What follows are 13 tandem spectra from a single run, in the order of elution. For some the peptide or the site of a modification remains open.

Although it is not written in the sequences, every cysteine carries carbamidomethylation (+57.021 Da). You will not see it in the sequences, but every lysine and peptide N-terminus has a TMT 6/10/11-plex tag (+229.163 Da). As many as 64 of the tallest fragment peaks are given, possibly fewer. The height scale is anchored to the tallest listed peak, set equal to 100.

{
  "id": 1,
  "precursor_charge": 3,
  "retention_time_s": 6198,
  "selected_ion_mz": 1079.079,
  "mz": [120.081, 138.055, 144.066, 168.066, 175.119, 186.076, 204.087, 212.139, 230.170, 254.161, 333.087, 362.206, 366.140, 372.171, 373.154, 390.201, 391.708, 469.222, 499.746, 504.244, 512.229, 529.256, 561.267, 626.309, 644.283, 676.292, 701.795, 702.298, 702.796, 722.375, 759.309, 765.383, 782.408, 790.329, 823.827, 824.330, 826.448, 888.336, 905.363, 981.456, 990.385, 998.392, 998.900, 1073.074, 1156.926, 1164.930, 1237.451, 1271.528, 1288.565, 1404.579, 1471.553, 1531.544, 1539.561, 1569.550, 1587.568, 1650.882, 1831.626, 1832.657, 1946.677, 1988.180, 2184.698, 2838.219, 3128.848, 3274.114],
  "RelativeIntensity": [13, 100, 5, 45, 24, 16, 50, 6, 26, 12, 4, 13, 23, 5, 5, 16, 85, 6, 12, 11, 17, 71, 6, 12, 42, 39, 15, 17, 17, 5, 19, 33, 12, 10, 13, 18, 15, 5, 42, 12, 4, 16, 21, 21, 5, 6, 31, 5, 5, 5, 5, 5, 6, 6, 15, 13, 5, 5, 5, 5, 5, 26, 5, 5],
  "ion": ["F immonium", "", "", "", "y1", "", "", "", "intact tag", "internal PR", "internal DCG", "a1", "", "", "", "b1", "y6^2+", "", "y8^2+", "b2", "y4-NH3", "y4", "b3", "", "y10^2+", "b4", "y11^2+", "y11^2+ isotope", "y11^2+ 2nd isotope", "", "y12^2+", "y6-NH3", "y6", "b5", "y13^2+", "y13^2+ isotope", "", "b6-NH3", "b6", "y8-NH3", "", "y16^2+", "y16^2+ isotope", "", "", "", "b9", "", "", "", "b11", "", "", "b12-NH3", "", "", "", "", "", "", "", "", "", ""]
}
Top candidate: CNGDNDCGDFSDEDDCESEPRPPCR at M+3, probability 0.99
Chemical formula: C121[13C]4H187N38[15N]O54S4 | Bonds covered: 16 of 24

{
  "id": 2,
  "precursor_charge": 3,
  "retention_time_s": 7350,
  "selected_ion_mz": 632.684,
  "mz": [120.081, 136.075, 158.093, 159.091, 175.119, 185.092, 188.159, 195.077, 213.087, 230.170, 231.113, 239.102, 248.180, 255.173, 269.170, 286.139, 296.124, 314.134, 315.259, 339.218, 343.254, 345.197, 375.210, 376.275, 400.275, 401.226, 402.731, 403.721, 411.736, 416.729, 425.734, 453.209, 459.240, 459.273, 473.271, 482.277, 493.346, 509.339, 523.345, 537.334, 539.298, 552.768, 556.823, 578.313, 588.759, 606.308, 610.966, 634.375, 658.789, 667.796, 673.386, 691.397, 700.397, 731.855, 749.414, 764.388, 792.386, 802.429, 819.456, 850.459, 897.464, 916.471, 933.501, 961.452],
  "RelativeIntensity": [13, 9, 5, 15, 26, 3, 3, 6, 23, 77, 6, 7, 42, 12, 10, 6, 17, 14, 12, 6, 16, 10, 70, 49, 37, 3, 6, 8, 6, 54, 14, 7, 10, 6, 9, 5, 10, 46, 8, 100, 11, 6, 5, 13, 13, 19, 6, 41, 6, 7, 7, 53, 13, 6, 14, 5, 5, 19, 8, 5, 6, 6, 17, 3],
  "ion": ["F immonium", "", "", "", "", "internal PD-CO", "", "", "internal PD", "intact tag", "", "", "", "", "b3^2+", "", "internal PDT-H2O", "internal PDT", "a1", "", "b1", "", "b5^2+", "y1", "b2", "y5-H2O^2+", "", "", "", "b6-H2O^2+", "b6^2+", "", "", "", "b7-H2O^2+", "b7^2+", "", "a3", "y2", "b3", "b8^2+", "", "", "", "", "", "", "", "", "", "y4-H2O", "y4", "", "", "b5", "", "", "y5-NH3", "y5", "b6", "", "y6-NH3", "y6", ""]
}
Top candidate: LGHPDTLNQGE(-18.01)FK, probability 0.90
Chemical formula: C80[13C]8H136N20[15N]2O24 | Bonds covered: 10 of 12

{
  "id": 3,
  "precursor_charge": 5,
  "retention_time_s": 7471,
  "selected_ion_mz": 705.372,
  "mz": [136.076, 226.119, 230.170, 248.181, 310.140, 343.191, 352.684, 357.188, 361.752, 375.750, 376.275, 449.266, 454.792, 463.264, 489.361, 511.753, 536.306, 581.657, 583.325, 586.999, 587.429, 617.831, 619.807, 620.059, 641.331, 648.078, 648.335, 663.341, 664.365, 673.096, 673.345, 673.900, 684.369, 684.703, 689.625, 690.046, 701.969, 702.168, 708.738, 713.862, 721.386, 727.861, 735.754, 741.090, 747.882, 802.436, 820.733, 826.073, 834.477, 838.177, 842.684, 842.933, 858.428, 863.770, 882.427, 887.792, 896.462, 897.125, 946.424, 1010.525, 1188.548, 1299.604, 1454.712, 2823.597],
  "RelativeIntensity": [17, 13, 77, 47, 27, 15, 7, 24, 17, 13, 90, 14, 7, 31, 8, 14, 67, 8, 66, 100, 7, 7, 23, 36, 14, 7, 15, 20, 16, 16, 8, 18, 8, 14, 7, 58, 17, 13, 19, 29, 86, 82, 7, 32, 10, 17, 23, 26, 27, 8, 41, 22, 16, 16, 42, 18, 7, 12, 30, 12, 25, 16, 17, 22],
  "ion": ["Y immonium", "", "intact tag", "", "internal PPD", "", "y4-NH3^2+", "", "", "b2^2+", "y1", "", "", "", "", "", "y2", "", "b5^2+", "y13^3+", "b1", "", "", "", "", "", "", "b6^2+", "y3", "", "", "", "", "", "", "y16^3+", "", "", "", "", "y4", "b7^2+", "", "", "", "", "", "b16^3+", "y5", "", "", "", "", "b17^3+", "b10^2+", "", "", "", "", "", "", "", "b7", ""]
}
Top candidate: KYWNDCEPPDSRRPSEIVIGQCK at M+1, probability 0.99
Chemical formula: C145[13C]12H248N39[15N]3O45S2 | Bonds covered: 13 of 22

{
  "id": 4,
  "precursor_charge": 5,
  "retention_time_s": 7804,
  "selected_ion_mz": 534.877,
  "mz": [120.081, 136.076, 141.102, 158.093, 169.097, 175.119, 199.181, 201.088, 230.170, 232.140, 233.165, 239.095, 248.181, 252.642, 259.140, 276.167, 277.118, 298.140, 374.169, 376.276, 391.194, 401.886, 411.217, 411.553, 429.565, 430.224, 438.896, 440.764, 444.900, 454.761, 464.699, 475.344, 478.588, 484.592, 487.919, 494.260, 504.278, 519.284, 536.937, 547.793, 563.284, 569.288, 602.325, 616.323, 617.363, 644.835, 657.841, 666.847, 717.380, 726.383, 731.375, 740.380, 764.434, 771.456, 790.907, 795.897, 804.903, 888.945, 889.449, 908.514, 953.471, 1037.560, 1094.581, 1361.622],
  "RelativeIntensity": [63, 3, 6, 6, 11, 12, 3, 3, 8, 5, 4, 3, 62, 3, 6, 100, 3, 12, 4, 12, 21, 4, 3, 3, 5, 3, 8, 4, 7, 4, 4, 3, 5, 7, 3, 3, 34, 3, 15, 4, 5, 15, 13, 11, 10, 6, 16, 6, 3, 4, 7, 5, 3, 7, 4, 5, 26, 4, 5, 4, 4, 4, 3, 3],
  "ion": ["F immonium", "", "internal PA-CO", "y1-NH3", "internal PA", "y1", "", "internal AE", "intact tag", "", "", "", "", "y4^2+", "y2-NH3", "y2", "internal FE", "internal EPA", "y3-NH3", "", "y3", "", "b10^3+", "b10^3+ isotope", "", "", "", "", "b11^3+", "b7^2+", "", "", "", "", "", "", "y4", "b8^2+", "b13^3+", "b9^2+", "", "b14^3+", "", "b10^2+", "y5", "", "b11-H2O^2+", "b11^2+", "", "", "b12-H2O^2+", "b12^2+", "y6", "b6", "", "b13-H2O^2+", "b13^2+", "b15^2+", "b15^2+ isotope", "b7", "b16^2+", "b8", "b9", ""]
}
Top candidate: VSGQGLHEGHTFEPAEFIIDTR at M+1, probability 0.99
Chemical formula: C116[13C]4H182N31[15N]O37 | Bonds covered: 16 of 21

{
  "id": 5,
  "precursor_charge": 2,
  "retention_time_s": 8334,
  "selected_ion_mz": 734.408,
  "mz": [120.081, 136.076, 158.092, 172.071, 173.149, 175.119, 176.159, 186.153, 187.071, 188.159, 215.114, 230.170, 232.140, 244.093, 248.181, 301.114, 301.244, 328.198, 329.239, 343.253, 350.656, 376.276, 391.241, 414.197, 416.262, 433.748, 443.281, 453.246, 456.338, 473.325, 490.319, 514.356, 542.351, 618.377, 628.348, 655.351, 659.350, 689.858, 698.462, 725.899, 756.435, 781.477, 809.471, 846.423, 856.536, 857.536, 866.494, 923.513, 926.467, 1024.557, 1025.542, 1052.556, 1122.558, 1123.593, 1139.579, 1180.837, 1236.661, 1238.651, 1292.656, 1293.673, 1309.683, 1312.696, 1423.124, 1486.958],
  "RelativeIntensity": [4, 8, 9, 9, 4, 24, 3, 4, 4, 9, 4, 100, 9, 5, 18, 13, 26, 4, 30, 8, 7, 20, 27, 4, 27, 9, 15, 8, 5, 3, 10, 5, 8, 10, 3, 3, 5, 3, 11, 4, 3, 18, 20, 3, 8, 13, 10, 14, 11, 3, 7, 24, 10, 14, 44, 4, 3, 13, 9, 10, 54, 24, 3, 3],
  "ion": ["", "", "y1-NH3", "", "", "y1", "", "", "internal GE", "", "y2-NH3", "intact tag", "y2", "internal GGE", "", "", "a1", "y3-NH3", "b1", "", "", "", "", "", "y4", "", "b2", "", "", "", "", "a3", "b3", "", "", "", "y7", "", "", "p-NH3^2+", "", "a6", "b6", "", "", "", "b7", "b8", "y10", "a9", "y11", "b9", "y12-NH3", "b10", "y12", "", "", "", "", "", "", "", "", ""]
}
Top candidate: VNVD(-18.01)AVGGEALGR, probability 0.85; or another sequence or form, probability 0.15
Chemical formula: C60[13C]4H107N18[15N]O20 | Bonds covered: 10 of 12

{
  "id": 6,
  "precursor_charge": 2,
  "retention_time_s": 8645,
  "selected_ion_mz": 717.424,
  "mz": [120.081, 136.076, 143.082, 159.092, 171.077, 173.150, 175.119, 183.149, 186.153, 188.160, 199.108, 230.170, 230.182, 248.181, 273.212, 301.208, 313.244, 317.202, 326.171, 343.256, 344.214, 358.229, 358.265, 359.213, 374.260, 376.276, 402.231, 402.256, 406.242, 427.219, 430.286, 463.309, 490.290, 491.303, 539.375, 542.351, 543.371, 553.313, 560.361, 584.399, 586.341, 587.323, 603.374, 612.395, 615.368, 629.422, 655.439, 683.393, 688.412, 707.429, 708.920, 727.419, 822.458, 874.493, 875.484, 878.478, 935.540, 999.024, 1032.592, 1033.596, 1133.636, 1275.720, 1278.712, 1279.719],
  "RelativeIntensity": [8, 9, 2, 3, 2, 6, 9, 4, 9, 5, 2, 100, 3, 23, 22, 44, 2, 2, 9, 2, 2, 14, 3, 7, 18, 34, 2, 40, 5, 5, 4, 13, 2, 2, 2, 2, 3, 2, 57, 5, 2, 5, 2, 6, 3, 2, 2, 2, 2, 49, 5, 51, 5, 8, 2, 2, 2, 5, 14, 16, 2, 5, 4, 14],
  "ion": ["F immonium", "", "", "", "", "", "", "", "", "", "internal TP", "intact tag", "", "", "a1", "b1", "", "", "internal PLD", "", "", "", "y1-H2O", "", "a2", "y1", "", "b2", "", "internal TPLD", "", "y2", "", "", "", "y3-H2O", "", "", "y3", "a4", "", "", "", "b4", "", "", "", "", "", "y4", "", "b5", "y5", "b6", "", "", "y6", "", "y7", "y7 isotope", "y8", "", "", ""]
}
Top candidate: ATPLDFPSK, probability 0.99
Chemical formula: C61[13C]8H110N12[15N]2O18 | Bonds covered: 8 of 8 | Peptide ends: one end was not made by the enzyme

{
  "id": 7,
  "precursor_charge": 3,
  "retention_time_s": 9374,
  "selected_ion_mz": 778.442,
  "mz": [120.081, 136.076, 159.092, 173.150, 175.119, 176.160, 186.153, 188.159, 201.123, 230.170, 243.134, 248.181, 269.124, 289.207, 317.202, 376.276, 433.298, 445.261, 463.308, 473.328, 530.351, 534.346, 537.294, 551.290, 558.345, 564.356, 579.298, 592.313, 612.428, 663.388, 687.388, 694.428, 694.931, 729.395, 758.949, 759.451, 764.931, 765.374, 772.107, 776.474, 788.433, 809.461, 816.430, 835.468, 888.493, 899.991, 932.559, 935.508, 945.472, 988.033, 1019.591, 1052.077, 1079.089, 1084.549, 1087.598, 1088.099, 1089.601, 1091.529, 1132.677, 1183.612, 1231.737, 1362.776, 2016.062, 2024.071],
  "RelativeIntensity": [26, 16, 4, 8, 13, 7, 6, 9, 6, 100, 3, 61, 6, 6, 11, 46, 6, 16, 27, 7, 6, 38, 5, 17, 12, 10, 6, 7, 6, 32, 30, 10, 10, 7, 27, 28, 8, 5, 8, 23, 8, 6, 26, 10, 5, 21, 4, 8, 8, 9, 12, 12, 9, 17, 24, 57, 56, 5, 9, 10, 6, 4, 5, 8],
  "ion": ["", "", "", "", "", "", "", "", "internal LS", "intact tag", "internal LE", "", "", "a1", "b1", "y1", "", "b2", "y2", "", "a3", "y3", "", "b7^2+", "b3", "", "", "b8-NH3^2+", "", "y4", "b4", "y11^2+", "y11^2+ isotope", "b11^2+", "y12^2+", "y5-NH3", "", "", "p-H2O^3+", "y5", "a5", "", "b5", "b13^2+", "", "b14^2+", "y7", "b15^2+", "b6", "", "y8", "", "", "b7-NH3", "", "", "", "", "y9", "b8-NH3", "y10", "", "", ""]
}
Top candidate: SQLEEERVLSGVLEASK at M+1, probability 0.99
Chemical formula: C95[13C]8H176N24[15N]2O34 | Bonds covered: 16 of 16

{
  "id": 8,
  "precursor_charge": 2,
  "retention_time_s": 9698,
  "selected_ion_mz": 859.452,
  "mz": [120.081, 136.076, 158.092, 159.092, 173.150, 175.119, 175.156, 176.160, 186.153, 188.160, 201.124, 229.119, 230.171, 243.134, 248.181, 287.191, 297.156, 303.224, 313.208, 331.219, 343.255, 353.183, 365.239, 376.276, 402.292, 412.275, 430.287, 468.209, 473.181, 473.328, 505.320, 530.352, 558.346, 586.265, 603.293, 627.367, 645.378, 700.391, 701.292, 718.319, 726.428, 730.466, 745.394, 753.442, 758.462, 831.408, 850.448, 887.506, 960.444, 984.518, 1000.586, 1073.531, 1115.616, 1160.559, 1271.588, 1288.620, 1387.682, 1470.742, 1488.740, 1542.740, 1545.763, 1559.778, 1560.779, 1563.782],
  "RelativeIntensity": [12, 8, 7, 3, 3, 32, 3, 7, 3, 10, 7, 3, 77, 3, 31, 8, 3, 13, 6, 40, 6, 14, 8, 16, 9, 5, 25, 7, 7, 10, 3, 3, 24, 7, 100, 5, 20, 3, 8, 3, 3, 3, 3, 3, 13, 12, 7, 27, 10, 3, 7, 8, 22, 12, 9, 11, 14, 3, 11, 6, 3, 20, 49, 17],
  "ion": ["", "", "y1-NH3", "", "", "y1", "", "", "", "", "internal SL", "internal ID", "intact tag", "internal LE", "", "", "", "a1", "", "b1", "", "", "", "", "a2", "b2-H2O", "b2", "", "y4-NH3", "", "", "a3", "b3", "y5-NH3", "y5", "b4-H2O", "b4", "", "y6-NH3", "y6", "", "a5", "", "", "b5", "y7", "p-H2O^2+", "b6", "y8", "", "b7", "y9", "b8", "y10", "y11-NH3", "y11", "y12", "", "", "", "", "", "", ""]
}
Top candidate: TVQSLEIDLD(-18.01)SMR, probability 0.60; or TVQSLEIDLDS(-18.01)MR, probability 0.30

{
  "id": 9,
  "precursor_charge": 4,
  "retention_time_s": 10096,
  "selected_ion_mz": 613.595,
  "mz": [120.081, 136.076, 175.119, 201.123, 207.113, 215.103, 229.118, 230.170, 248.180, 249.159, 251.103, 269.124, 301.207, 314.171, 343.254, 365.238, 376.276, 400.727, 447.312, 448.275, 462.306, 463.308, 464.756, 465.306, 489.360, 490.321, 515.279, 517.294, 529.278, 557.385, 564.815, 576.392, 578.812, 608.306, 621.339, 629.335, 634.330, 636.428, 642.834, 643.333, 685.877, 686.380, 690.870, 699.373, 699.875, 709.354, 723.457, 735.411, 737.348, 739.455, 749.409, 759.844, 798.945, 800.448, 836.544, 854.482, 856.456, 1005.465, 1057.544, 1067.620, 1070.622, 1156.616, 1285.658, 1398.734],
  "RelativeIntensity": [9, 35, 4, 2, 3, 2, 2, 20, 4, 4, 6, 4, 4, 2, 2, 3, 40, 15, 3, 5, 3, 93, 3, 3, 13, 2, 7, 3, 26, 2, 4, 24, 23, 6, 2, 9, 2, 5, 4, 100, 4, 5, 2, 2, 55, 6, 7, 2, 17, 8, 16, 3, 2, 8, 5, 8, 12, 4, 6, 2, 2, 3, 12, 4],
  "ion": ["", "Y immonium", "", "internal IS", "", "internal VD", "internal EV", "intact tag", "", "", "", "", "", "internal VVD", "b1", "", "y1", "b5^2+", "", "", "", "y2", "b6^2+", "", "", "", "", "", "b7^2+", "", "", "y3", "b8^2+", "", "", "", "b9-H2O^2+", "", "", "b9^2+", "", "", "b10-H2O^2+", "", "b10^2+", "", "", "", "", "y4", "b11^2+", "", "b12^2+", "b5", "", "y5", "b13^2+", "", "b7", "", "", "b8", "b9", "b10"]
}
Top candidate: LRGEDQEVELVVDYISK at M+1, probability 0.99
Chemical formula: C103[13C]8H182N24[15N]2O35 | Bonds covered: 13 of 16

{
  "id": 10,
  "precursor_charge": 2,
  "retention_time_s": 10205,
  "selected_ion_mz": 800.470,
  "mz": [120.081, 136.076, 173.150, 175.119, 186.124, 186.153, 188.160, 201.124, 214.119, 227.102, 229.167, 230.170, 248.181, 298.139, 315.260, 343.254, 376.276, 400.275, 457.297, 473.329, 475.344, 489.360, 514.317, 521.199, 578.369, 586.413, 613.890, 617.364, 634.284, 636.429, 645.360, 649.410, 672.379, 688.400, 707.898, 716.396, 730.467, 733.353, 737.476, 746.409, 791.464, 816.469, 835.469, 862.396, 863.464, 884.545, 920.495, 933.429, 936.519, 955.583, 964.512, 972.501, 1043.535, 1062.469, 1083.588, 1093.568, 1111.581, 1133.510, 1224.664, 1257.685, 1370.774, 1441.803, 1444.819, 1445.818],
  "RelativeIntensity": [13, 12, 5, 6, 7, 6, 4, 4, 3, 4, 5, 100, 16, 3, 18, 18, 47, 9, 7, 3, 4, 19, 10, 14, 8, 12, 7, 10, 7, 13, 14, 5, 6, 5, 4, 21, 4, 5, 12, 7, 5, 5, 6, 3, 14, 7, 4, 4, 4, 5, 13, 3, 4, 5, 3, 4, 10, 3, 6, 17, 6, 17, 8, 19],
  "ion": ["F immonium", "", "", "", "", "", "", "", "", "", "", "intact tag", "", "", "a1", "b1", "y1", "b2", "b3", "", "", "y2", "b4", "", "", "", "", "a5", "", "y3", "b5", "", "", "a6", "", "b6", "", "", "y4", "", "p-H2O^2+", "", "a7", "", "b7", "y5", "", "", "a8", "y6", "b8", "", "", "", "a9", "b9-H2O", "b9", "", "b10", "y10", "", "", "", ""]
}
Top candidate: IGGGMAFTFLK, probability 0.99
Chemical formula: C70[13C]8H124N14[15N]2O17S | Bonds covered: 10 of 10 | Peptide ends: one end was not made by the enzyme

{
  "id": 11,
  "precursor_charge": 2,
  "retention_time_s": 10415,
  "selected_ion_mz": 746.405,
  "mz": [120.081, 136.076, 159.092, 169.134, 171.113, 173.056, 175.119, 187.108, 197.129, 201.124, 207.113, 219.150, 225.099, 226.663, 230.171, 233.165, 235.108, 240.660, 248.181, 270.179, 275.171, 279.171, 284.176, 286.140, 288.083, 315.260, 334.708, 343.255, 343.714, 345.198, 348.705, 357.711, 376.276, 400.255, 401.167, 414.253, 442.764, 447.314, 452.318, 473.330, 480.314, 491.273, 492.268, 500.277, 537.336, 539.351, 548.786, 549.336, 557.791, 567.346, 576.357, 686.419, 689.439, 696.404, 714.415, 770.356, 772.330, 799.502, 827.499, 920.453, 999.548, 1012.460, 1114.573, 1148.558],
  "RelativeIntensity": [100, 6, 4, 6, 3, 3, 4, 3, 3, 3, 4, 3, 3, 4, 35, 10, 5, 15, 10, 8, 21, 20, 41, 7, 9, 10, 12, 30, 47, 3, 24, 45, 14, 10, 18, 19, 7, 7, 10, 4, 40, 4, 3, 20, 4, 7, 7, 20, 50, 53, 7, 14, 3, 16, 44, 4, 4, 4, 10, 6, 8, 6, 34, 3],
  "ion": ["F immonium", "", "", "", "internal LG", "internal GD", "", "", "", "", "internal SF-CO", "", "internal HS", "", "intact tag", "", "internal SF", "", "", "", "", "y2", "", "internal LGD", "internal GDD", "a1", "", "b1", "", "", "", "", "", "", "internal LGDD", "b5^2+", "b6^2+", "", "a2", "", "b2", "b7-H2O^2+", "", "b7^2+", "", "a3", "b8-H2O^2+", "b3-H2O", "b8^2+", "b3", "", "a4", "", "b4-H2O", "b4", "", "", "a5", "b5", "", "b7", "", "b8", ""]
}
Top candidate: LHSFLGDDVFL, probability 0.99
Chemical formula: C68[13C]4H107N14[15N]O19 | Bonds covered: 9 of 10 | Peptide ends: one end was not made by the enzyme

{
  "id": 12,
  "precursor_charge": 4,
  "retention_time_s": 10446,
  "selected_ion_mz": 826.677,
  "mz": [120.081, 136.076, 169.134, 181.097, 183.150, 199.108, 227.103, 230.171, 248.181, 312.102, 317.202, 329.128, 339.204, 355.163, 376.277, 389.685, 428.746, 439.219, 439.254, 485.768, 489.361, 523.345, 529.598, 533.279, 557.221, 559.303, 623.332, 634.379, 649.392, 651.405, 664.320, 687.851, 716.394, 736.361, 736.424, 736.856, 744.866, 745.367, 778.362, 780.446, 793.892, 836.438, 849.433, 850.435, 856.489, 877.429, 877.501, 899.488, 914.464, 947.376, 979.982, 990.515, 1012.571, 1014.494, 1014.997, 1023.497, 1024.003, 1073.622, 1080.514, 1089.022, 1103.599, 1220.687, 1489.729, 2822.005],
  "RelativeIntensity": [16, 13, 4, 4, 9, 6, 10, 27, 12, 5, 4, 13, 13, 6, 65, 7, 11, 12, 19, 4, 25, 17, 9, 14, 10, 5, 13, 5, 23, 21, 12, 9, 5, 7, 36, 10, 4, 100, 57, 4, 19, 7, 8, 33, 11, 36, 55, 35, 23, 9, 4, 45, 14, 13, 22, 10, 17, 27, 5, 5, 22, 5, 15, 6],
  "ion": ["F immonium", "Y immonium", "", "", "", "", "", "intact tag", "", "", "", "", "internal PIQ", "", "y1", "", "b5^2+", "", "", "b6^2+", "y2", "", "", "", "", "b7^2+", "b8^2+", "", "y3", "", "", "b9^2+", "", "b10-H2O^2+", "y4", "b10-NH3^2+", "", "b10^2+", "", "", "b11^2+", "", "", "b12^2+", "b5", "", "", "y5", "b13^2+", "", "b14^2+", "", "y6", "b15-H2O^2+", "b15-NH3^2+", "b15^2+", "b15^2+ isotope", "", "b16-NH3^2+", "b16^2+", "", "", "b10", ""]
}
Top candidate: RNLQDNFQEDPIQMSMIIYSCLK at M+2, probability 0.99
Chemical formula: C138[13C]8H235N35[15N]2O43S3 | Bonds covered: 18 of 22

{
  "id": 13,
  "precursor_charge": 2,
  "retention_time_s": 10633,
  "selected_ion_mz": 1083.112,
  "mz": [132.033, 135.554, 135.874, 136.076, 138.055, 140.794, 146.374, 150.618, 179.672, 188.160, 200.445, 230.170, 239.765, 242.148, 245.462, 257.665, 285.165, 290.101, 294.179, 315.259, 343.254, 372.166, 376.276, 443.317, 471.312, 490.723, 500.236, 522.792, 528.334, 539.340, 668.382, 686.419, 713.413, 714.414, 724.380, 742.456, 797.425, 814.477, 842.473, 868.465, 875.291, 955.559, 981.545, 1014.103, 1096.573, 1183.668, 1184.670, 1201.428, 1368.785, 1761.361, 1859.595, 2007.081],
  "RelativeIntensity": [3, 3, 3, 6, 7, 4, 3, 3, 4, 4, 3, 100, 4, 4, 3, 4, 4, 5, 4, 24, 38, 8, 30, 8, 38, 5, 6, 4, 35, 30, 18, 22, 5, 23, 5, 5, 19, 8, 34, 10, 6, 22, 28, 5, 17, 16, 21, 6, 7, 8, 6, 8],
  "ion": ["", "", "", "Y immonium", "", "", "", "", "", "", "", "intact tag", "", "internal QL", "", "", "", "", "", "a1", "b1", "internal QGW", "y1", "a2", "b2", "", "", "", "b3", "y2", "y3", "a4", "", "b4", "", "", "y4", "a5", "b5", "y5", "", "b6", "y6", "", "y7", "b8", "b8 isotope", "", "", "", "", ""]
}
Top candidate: LQGWQLIDLAEEYK at M+1, probability 0.99
Chemical formula: C95[13C]8H160N20[15N]2O28 | Bonds covered: 13 of 13

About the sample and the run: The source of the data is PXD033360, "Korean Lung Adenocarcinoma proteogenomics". The specimen is from Homo sapiens. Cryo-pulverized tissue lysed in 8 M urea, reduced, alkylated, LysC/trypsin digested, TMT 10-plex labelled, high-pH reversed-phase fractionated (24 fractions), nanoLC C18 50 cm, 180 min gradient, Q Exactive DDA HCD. Experimental condition: material: lung tissue; clinical group: never-smoker lung adenocarcinoma without EGFR or ALK alteration; extract: tryptic peptides, high-pH reversed-phase fraction, global proteome; fraction: 8. The digest was prepared with trypsin. Spectra were acquired by HCD fragmentation; the instrument was Q Exactive.